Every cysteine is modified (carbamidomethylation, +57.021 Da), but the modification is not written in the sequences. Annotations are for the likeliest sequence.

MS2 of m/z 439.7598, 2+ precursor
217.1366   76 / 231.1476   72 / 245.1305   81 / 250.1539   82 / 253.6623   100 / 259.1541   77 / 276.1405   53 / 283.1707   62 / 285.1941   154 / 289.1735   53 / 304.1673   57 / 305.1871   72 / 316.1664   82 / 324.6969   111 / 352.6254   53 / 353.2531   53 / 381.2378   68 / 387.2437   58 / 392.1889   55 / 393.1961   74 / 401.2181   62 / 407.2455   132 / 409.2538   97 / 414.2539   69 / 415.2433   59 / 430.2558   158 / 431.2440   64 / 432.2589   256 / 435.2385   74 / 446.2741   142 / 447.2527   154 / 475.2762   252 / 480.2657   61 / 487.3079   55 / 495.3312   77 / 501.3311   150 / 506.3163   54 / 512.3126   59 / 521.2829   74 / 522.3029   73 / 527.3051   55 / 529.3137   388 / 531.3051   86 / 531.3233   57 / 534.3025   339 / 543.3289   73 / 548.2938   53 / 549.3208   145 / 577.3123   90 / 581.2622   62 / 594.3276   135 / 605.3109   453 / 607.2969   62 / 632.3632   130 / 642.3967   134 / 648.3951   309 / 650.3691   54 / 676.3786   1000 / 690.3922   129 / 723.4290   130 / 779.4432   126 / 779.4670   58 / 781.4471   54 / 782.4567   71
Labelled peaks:
b6: 676.3786
b5: 529.3137
b4: 432.2589
b3: 285.1941
y4: 447.2527
y5: 594.3276
y7: 779.4432
b4-18: 414.2539
precursor-17^2: 431.2440
Call: VGKFPFLA
Probability: 95%
Formula: C45H67N9O9
Calculated monoisotopic mass: 877.5062 Da
Error: -1.3 ppm
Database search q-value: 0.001
From protein: Dihydrolipoyl dehydrogenase (CCNA_00346, A0A0H3C3C8)
Location: 376-383
Protein's organism: Caulobacter vibrioides
Observed mass: 877.505 Da

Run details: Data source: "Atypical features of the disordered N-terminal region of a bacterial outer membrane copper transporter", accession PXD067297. Sample from Caulobacter vibrioides NA1000. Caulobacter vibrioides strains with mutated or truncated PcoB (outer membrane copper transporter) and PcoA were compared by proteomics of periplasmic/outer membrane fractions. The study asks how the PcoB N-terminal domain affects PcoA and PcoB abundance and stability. Sample details: strain: NA1000; medium: PYE. Cleavage enzyme: trypsin. Spectra were acquired on timsTOF Pro.